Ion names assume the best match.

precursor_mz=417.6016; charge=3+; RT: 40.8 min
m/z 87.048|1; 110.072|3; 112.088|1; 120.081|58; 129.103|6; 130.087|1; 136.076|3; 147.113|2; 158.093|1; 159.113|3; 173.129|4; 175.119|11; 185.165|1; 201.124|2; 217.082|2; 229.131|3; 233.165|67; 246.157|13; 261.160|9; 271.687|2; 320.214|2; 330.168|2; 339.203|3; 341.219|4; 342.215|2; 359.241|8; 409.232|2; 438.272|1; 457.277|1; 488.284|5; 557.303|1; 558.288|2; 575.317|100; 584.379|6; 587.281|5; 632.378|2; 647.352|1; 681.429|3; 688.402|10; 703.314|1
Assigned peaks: 147.113 = y1 +K, 159.113 = y3(2+) +AV, 584.379 = y6 +PGL, 681.429 = y7 +P, 341.219 = y7(2+), 457.277 = b4, 129.103 = y1-18, 130.087 = y1-17
Assignment: LKQSLPPGLAVK, 0.90
Modifications: none
Elemental formula: C58H103N15O15
Precursor error: +5.7 ppm
Share of listed intensity explained: 7%
Cleavages seen: 5 of 11
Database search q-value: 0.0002
Taxon: Homo sapiens
Neutral mass: 1249.783 Da

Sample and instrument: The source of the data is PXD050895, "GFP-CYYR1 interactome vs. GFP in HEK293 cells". Derived from Homo sapiens. The sample: strain: HEK293; material: cell lysate; extract: GFP-Trap affinity pull-down. Protease used: trypsin. Precursors were fragmented using HCD; instrument: Q Exactive HF-X.